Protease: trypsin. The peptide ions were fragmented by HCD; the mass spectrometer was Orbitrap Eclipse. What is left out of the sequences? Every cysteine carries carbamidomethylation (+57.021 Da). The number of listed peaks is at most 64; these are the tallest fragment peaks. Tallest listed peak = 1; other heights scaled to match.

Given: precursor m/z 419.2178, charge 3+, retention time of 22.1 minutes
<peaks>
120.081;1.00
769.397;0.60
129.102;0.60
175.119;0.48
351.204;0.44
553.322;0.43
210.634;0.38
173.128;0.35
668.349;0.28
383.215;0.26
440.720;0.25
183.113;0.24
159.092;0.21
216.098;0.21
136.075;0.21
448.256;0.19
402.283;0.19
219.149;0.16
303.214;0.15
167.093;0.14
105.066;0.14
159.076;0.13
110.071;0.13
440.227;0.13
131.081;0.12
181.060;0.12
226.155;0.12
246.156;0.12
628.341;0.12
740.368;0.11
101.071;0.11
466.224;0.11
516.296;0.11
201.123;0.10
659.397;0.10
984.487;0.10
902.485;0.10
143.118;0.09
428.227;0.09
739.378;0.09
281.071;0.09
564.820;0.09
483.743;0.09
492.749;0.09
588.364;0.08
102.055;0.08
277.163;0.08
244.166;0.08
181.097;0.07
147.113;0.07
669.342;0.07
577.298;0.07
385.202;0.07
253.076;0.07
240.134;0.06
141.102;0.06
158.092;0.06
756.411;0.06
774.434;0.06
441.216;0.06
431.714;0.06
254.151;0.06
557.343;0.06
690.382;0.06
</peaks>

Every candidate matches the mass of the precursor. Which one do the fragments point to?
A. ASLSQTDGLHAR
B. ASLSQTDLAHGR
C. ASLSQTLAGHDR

A fits best.

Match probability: 99%
Matched peaks: immonium Q at 101.07, immonium H at 110.07, a2 at 131.08, y1-NH3 at 158.09, b2 at 159.08, y1 at 175.12, a3 at 244.17, y2 at 246.16, b3-H2O at 254.15, y5^2 at 277.16, y3 at 383.22, y7^2 at 385.20, y8-H2O^2 at 440.23, y8-NH3^2 at 440.72, y9-H2O^2 at 483.74, y9^2 at 492.75, y5 at 553.32, y6 at 668.35, y7 at 769.40, y9 at 984.49